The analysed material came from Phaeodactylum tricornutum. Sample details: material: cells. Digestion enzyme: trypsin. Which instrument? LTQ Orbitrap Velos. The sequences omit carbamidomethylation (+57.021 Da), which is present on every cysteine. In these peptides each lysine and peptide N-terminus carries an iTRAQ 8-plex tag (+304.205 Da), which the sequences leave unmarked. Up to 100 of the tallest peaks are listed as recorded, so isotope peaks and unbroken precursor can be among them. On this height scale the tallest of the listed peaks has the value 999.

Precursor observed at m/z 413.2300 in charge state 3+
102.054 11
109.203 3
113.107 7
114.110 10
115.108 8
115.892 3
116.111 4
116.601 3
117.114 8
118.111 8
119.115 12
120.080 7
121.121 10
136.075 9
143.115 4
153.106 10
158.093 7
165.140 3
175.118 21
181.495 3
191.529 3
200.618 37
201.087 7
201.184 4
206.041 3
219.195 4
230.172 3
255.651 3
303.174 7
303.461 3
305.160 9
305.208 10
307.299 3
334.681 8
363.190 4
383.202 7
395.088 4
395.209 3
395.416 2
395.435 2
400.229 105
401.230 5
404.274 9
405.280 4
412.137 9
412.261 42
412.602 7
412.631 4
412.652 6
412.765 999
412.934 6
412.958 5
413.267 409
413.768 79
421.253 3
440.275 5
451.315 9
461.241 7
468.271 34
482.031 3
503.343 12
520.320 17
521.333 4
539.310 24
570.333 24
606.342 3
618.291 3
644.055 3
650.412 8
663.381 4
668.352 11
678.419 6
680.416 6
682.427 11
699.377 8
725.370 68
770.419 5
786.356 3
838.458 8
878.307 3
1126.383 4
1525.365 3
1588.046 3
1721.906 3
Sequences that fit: {"YAEGLPGAR": 0.99}
Mods: only the fixed ones; Precursor error: -7.1 ppm; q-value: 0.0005; Protein: Serine hydroxymethyltransferase (PTTT1_LOCUS44092, A0A8J9TKJ8); Protein's organism: Phaeodactylum tricornutum; Measured neutral mass: 1236.668 Da
Assignments: E immonium (102.054) | reporter (113.107) | reporter (114.110) | reporter (115.108) | reporter (116.111) | reporter (117.114) | reporter (118.111) | reporter (119.115) | reporter (121.121) | Y immonium (136.075) | y1-NH3 (158.093) | y1 (175.118) | y4++ (200.618) | internal AE (201.087) | y3 (303.174) | y4-NH3 (383.202) | y4 (400.229) | y4 13C (401.230) | a1 (440.275) | b1 (468.271) | b2 (539.310) | y6 (570.333) | b3 (668.352) | y7 (699.377) | b4 (725.370) | y8 (770.419) | b5 (838.458)